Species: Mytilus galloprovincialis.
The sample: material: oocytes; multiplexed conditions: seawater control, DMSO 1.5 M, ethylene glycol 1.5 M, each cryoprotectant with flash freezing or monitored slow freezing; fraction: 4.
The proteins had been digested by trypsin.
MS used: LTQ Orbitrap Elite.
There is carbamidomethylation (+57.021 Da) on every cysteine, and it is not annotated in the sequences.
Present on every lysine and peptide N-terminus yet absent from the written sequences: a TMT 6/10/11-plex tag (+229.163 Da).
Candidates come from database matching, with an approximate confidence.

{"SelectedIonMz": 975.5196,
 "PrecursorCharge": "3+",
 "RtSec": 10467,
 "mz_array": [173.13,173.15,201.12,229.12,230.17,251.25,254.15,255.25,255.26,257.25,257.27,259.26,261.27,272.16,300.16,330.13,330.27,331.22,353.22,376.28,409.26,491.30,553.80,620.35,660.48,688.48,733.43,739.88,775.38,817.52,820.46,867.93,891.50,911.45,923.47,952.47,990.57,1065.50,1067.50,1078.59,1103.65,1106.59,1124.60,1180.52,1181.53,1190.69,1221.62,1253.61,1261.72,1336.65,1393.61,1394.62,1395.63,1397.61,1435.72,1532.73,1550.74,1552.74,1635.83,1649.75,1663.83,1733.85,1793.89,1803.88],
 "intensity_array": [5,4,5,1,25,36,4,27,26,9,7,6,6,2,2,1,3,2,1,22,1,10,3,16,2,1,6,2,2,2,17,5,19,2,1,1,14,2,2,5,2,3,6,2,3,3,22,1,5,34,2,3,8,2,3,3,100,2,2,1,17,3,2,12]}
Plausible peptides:
* TKECEN(deam)DVDIASIVASIEDK, 0.99
PTMs: deamidation on N6 | Formula: C116[13C]12H213N26[15N]3O45S | Calculated mass: 2923.5305 Da | Intensity explained: 69% | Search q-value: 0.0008 | Organism: Mytilus galloprovincialis | Neutral mass: 2923.537 Da | Stretches of unproven order: C4-E5
What each peak is: 1550.74 is b_9, 1336.65 is b_7, 230.17 is tag ion, 1221.62 is b_6, 376.28 is y_1, 891.50 is y_6, 820.46 is y_5, 1663.83 is b_10, 620.35 is y_3, 990.57 is y_7, 1803.88 is b_12-H2O, 491.30 is y_2, 733.43 is y_4, 1261.72 is y_10, 867.93 is b_11++, 173.13 is internal-SI-CO, 201.12 is internal-SI, 1078.59 is a_5, 254.15 is internal-IAS-H2O, 1190.69 is y_9, 553.80 is b_5++, 1532.73 is b_9-H2O, 1435.72 is b_8, 1106.59 is b_5, 1103.65 is y_8, 331.22 is b_1, 660.48 is a_2, 911.45 is b_12++, 272.16 is internal-IAS, 1635.83 is a_10, 817.52 is b_3, 300.16 is internal-DIA, 688.48 is b_2, 229.12 is internal-DI, 330.13 is internal-N(deam)DV, 409.26 is b_3++